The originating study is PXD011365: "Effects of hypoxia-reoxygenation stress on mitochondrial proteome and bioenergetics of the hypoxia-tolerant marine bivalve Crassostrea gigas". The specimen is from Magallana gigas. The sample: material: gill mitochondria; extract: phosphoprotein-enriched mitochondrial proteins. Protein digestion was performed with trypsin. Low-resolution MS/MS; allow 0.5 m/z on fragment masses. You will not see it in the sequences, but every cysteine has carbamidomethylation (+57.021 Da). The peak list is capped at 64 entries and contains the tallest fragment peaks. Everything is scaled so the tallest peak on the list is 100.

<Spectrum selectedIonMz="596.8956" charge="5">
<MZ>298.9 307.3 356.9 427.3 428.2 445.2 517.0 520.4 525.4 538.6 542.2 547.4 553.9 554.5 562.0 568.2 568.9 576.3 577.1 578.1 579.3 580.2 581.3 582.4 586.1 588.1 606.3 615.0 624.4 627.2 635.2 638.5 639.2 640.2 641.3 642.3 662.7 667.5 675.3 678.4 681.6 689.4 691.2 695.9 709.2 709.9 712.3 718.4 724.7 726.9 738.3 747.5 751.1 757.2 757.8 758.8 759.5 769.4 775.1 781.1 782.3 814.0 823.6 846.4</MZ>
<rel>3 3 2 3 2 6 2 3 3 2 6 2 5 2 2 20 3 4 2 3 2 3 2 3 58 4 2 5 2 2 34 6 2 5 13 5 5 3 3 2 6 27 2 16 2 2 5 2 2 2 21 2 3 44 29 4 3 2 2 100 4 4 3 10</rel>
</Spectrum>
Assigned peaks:
b4	445.2
b5	542.2
b6	641.3
b6 M+1	642.3
y17+++	689.4
b7	712.3
y18+++	738.3
y19+++	757.2
y20+++	781.1
y22+++	846.4
Candidate sequences:
1. SNNEPVAGFFTHIGEQNVVHHLWGYK	fairly high
Molecular formula: C137H194N38O38 | Matched intensity: 44% | Bond coverage: 6 of 25 | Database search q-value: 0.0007 | Measured neutral mass: 2979.442 Da